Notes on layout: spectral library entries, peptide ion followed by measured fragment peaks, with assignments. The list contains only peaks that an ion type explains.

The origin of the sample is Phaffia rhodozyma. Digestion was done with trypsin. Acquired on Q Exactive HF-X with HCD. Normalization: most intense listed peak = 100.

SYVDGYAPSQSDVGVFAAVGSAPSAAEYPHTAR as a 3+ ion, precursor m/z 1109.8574
120.081 11 Imm-F
136.076 11 Imm-Y
223.107 32 a2+
251.102 39 b2+
336.118 12 internal DGY
350.171 8 b3+
407.155 9 internal DGYA
465.198 7 b4+
504.208 14 b5-H2O+
515.209 16 internal PSQSD
581.315 41 y5+
600.293 27 y11++
614.277 10 internal PSQSDV
667.269 10 b6-H2O+
685.278 13 b6+
738.308 11 b7-H2O+
744.378 19 y6+
756.319 19 b7+
873.420 9 y7+
944.458 13 y8+
1015.496 6 y9+
1199.579 100 y11+
1270.622 14 y12+
1286.626 41 y26++
1322.144 15 y27++
1357.650 14 y13+
1414.671 51 y14+
1513.739 16 y15+
1584.776 12 y16+
1655.812 9 y17+
1802.884 13 y18+
1958.979 6 y20+
Match probability: 0.99

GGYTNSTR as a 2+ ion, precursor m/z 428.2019
115.050 35 b2+
136.076 48 Imm-Y
158.092 14 y1-NH3+
175.119 47 y1+
216.098 13 internal TN
259.139 10 y2-NH3+
276.167 19 y2+
363.198 68 y3+
460.214 27 y4-NH3+
477.241 100 y4+
561.261 11 y5-NH3+
578.289 66 y5+
Match probability: 0.99

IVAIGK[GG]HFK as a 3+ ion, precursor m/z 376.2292
110.072 34 Imm-H
120.081 25 Imm-F
129.102 100 y1-H2O+
147.113 17 y1+
185.165 42 a2+
213.160 10 b2+
422.244 23 y6++
431.240 11 y3+
457.764 22 y7++
730.399 52 y5+
843.485 13 y6+
Match probability: 0.99

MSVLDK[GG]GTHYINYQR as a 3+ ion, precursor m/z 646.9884
110.072 59 Imm-H
136.076 33 Imm-Y
175.119 62 y1+
191.085 57 a2+
201.069 30 b2-H2O+
219.080 56 b2+
300.137 48 b3-H2O+
693.368 34 y5+
697.349 63 y10++
754.865 72 y11++
811.409 100 y12++
856.427 49 y6+
860.938 35 y13++
904.453 45 y14++
993.488 62 y7+
1151.558 33 y9+
Match probability: 0.99

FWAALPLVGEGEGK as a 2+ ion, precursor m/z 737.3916
120.081 21 Imm-F
159.092 9 Imm-W
204.134 4 y2+
211.144 6 internal LP
256.165 7 internal AAL
258.124 5 internal WA
306.160 31 a2+
310.212 4 internal PLV
329.161 13 y7-H2O++
334.155 38 b2+
390.198 10 y4+
405.192 33 b3+
442.244 4 internal WAAL
443.237 4 y9++
448.234 5 a4+
476.229 18 b4+
496.276 4 internal PLVGE
519.240 4 y5+
561.317 7 a5+
576.262 25 y6+
589.313 7 b5+
675.330 14 y7+
788.413 4 y8+
867.457 6 y9-H2O+
885.467 100 y9+
998.551 16 y10+
1069.588 14 y11+
1140.625 27 y12+
Match probability: 0.99